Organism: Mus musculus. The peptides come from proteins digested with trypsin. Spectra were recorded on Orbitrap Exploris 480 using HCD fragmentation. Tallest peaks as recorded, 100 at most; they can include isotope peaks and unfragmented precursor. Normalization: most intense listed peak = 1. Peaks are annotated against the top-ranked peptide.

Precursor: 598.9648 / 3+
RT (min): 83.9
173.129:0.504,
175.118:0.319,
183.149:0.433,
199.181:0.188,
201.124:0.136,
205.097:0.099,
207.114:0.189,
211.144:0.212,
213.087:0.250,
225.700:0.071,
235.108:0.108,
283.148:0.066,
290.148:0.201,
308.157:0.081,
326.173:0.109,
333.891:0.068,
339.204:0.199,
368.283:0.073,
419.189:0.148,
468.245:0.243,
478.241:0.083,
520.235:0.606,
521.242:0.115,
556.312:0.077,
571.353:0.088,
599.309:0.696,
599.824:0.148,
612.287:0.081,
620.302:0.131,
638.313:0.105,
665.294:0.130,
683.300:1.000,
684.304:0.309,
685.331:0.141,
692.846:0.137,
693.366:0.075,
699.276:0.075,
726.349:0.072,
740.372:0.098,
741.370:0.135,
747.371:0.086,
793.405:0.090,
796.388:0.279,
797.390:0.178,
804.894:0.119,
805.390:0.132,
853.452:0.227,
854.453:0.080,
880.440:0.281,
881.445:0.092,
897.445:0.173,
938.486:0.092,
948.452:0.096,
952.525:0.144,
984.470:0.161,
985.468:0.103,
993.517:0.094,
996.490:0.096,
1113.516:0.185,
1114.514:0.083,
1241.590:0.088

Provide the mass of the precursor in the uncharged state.
First m/z − 1.00728, then × 3: 1793.873 Da.

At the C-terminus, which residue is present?
Arginine [R].

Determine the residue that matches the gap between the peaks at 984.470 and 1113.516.
The gap equals 129.046 and corresponds to glutamate (E), which has a residue mass of 129.043.

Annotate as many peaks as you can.
175.118 -> y1 | 290.148 -> y2 | 419.189 -> y3 | 520.235 -> y4 | 683.300 -> y5 | 796.388 -> y6 | 897.445 -> y7 | 984.470 -> y8 | 1113.516 -> y9 | 1241.590 -> y10 | 726.349 -> y12 2+ | 665.294 -> y5-H2O | 612.287 -> y10-H2O 2+ | 213.087 -> b2-H2O | 326.173 -> b3-H2O | 793.405 -> b7-H2O | 880.440 -> b8-H2O | 183.149 -> internal IP-CO | 211.144 -> internal IP | 339.204 -> internal PLQ | 468.245 -> internal PLQE | 521.242 -> y4 isotope | 684.304 -> y5 isotope | 797.390 -> y6 isotope | 881.445 -> b8-H2O isotope | 985.468 -> y8 isotope | 1114.514 -> y9 isotope

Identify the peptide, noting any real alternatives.
ETIPLQESTLYTEDR
Certainty: secure
Other candidates: none found

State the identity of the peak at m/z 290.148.
Peak at m/z 290.148, assigned y2: the last 2 residues (DR), charge 1+.

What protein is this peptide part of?
Palmitoyl-protein thioesterase 1 (Ppt1, O88531), residues 254 to 268.

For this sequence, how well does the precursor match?
Taking 598.9634 as the calculated m/z, the error equals +2.4 ppm.

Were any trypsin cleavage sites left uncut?
Missed sites: 0.